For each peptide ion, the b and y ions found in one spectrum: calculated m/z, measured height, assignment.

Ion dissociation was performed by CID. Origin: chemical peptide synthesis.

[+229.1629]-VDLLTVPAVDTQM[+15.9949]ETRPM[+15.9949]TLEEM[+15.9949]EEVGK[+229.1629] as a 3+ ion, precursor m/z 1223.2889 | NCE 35
444.27	6	b2
557.35	3	b3
670.43	6	b4
771.48	6	b5
870.55	9	b6
1180.61	100	b19(2+)
1208.57	6	y18(2+)
1252.73	6	b10
1399.66	20	y22(2+)
1449.19	3	y23(2+)
1499.72	6	y24(2+)
1556.74	6	y11
1612.80	3	y26(2+)

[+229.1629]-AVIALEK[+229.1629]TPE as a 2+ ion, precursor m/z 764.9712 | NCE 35
245.11	1	y2
301.21	11	b1
400.28	20	b2
513.36	18	b3
584.40	19	b4
592.39	43	b7(2+)
642.92	100	b8(2+)
691.44	2	b9(2+)
697.48	12	b5
703.42	16	y4
826.52	17	b6
832.46	12	y5
945.55	16	y6
1016.58	26	y7
1129.67	21	y8
1183.78	2	b7
1228.73	8	y9
1284.83	3	b8

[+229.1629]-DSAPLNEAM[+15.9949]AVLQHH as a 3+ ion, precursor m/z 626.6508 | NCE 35
293.14	10	y2
345.20	10	b1
352.70	7	y6(2+)
421.19	13	y3
426.21	17	y7(2+)
432.23	3	b2
461.73	13	y8(2+)
503.27	100	b3
526.25	10	y9(2+)
534.28	97	y4
583.27	30	y10(2+)
600.32	27	b4
633.35	30	y5
688.34	10	y12(2+)
704.38	70	y6
713.40	87	b5
767.38	7	y14(2+)
827.45	37	b6
851.42	60	y7
861.94	33	b14(2+)
922.46	23	y8
956.49	30	b7
1027.53	27	b8
1051.50	7	y9

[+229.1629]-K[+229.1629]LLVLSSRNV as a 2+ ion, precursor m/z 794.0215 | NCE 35
475.26	4	y4
513.38	18	b5(2+)
556.89	11	b6(2+)
562.29	9	y5
587.43	21	b1
600.41	5	b7(2+)
675.38	14	y6
678.46	53	b8(2+)
700.51	18	b2
735.48	100	b9(2+)
774.45	14	y7
813.60	16	b3
887.53	12	y8
912.66	21	b4
1000.61	21	y9
1025.75	16	b5
1112.78	11	b6
1199.81	4	b7

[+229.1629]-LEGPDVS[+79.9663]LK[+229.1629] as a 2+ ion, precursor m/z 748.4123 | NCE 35
343.25	25	b1
376.28	100	y1
378.22	4	y4(2+)
472.30	39	b2
484.26	4	y6(2+)
489.36	68	y2
512.77	2	y7(2+)
529.32	16	b3
577.29	9	y8(2+)
626.37	5	b4
656.36	30	y3
741.40	41	b5
755.43	7	y4
840.47	20	b6
870.45	4	y5
967.51	11	y6
1024.53	23	y7
1120.55	12	b8
1153.57	11	y8